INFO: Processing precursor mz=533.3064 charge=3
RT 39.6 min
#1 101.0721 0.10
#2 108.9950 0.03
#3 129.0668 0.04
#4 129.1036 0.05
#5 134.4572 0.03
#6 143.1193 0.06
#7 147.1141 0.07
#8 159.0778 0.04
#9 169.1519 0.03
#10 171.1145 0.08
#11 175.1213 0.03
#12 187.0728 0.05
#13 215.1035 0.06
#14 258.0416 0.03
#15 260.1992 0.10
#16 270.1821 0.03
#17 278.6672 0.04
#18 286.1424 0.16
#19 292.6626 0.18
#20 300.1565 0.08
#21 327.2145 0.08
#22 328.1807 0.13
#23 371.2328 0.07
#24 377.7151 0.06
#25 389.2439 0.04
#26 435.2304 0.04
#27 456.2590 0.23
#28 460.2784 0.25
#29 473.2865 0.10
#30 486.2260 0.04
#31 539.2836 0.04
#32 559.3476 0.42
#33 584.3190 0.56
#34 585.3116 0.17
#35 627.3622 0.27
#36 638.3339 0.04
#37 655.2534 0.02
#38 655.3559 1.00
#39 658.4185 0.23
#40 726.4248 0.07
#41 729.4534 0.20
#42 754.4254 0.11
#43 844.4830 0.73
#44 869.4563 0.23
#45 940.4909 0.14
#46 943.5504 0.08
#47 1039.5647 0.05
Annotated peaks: 101.0721 = imm(Q), 129.1036 = y1-H2O, 143.1193 = int GI-CO, 147.1141 = y1, 159.0778 = int DA-CO, 171.1145 = int GI, 187.0728 = int DA, 215.1035 = int VD, 260.1992 = y2, 270.1821 = int AVV, 286.1424 = int AVD, 292.6626 = b5²⁺, 300.1565 = int GIE, 327.2145 = b3, 328.1807 = b6²⁺, 371.2328 = y3-H2O, 377.7151 = b7²⁺, 389.2439 = y3, 435.2304 = b8²⁺, 456.2590 = b4, 460.2784 = y4, 559.3476 = y5, 584.3190 = b5, 627.3622 = a6, 638.3339 = b6-NH3, 655.3559 = b6, 658.4185 = y6, 729.4534 = y7, 754.4254 = b7, 844.4830 = y8, 869.4563 = b8, 940.4909 = b9, 943.5504 = y9, 1039.5647 = b10
Proposed peptide: RGIEQAVDAVVAELK
Match confidence: 0.99
Molecular formula: C69H120N20O23
Monoisotopic mass: 1596.8835 Da
Precursor error: +8.7 ppm
Source protein: Chaperonin GroEL (groEL, A0A8S0XW11)
Species: Acididesulfobacillus acetoxydans
Observed mass: 1596.897 Da

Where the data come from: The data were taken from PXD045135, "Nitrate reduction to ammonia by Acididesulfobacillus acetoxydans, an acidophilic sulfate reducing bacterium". The sample was prepared from Acididesulfobacillus acetoxydans. Sample details: strain: DSM 29876; material: cells; medium: anoxic basal medium with glycerol and yeast extract; time: mid-exponential phase; treatment: nitrate as electron acceptor (20 mM nitrate). Cleavage enzyme: trypsin. Spectra were recorded on Orbitrap Exploris 480 using HCD fragmentation.